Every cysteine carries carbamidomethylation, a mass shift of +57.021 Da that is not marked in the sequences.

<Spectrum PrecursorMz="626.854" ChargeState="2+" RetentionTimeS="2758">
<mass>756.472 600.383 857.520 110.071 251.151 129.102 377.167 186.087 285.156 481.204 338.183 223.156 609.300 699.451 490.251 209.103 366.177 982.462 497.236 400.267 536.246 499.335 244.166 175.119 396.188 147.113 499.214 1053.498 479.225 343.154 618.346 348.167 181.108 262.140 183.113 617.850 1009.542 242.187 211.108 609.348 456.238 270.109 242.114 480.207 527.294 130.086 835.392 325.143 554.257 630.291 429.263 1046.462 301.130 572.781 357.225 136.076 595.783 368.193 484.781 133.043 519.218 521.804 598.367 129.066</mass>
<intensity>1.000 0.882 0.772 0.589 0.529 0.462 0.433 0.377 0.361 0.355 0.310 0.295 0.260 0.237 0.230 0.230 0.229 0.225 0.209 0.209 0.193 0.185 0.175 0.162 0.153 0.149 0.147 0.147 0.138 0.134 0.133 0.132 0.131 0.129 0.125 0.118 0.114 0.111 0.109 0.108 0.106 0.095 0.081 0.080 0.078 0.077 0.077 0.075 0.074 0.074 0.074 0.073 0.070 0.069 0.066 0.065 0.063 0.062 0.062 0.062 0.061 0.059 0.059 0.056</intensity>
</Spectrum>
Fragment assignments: 147.113 [y1], 244.166 [y2], 400.267 [y3], 499.335 [y4], 600.383 [y5], 699.451 [y6], 756.472 [y7], 857.520 [y8], 429.263 [y8^2+], 521.804 [y10^2+], 211.108 [b2], 396.188 [b4], 497.236 [b5], 554.257 [b6], 1009.542 [b10], 129.102 [y1-H2O], 130.086 [y1-NH3], 484.781 [y9-NH3^2+], 479.225 [b5-H2O], 480.207 [b5-NH3], 536.246 [b6-H2O], 183.113 [a2], 368.193 [a4], 617.850 [parent-H2O^2+], 618.346 [parent-NH3^2+], 186.087 [int. GQ], 285.156 [int. VGQ], 357.225 [int. TVR]
Candidate sequences:
- (pyro)-QVGQTGVTVRPK, probability 0.99
Mods: cyclisation to pyroglutamate on the N-terminus

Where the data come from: Digested with trypsin. For these measurements the instrument was Orbitrap Exploris 480 and fragmentation was done by HCD.